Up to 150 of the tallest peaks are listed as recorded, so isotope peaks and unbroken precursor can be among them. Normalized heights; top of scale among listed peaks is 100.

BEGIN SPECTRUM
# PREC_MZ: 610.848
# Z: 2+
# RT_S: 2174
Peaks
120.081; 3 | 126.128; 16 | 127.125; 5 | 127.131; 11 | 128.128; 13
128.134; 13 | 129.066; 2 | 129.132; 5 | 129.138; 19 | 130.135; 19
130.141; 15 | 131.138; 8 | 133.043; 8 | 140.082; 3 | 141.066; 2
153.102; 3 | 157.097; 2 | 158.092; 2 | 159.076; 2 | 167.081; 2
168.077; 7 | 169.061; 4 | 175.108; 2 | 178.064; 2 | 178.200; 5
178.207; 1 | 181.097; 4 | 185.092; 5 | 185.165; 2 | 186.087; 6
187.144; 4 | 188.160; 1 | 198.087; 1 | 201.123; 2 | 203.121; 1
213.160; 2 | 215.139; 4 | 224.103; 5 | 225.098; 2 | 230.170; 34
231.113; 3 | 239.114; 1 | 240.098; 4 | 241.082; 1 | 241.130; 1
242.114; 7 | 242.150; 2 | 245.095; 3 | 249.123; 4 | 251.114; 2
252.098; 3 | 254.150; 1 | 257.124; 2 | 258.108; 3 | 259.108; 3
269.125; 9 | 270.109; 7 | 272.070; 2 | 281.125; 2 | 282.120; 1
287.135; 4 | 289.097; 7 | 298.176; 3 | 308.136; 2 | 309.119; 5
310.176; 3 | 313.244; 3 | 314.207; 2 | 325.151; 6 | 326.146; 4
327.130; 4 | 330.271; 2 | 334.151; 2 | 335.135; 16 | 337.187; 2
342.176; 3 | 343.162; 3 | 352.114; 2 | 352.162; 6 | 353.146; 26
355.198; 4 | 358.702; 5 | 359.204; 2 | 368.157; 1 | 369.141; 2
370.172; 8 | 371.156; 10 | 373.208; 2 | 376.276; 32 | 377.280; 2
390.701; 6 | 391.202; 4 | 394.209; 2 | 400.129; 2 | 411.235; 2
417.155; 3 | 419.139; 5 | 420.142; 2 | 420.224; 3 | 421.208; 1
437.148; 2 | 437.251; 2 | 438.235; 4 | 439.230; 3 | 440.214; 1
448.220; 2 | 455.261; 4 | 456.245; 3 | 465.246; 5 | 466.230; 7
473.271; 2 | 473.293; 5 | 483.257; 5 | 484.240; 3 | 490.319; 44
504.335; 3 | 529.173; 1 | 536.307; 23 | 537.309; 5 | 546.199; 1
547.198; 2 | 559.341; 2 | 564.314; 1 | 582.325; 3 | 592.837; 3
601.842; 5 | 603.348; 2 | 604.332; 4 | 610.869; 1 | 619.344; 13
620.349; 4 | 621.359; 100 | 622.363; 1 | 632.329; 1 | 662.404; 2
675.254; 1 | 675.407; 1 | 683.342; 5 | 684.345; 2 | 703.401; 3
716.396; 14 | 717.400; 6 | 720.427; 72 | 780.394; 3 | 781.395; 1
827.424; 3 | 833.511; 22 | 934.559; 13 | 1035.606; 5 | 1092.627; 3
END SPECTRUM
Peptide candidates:
1) QGTTLVMNK[+229.1629] (prob. 0.99)
PTMs: a TMT 6/10/11-plex tag on K9; Calculated monoisotopic mass: 1219.6797 Da; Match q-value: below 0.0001; Precursor neutral mass: 1219.681 Da
Peaks accounted for:
ion	m/z
reporter ion	126.128
reporter ion	127.125
reporter ion	127.131
reporter ion	128.128
reporter ion	128.134
reporter ion	129.132
reporter ion	129.138
reporter ion	130.135
reporter ion	130.141
reporter ion	131.138
GT-H2O internal	141.066
a2	158.092
GT internal	159.076
b2-H2O	168.077
b2-NH3	169.061
LV-CO internal	185.165
b2	186.087
TL-CO internal	187.144
LV internal	213.160
TL internal	215.139
tag ion	230.170
b3-H2O	269.125
b3-NH3	270.109
b3	287.135
TLV internal	314.207
b4-H2O	370.172
b4-NH3	371.156
GTTL internal	373.208
y1	376.276
y1 iso1	377.280
y2-NH3	473.293
b5-H2O	483.257
b5-NH3	484.240
y2	490.319
b6-H2O	582.325
prec-H2O^2+	601.842
y3-H2O	603.348
y3-NH3	604.332
y3	621.359
y3 iso1	622.363
y4-NH3	703.401
y4	720.427
y5	833.511
y6	934.559
y7	1035.606
y8	1092.627

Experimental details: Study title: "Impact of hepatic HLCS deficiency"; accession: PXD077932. Sampled organism(s): Mus musculus. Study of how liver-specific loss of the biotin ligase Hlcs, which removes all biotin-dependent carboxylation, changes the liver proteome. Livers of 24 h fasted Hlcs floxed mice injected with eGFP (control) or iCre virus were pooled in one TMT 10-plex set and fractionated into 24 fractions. Recorded for this sample: run type: fraction series; material: liver; genotype: Hlcs floxed; time: 24 h fasted; tmt mix: eGFP-injected control and iCre-injected Hlcs liver knockout; fraction: 16. The digesting enzyme was trypsin. Setup: Orbitrap Fusion Lumos, HCD.